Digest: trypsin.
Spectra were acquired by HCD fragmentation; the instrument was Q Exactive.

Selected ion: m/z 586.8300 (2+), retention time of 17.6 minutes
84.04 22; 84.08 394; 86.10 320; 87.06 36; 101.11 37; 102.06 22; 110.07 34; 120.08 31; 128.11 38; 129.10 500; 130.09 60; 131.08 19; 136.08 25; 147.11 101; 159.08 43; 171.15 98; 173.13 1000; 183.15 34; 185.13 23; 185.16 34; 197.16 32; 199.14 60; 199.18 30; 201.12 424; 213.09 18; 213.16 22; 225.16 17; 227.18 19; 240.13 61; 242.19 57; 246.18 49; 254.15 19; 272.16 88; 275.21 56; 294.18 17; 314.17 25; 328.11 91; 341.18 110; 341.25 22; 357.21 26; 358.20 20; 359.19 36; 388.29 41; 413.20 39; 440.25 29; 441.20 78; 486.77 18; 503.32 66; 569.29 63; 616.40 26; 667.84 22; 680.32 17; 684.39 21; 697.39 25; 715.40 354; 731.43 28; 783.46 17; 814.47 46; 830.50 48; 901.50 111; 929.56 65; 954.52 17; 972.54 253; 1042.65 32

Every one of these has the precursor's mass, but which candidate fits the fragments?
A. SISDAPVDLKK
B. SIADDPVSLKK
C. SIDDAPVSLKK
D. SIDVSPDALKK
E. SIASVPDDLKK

Option E. b and y ions that find a matching peak: 7 for A, 8 for B, 6 for C, 6 for D and 13 for E.

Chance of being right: 0.99
Ions assigned:
84.08 → imm. K-NH3
86.10 → imm. L/I
101.11 → imm. K
129.10 → y1-H2O
130.09 → y1-NH3
131.08 → AS-CO internal
147.11 → y1
159.08 → AS internal
173.13 → a2
185.13 → IA internal
201.12 → b2
213.09 → PD internal
242.19 → LK internal
254.15 → b3-H2O
272.16 → b3
275.21 → y2
328.11 → PDD internal
341.18 → b4-H2O
357.21 → DLK internal
358.20 → y6++
359.19 → b4
388.29 → y3
440.25 → b5-H2O
441.20 → PDDL internal
486.77 → y9++
503.32 → y4
569.29 → PDDLK internal
697.39 → y6-H2O
715.40 → y6
814.47 → y7
901.50 → y8
954.52 → y9-H2O
972.54 → y9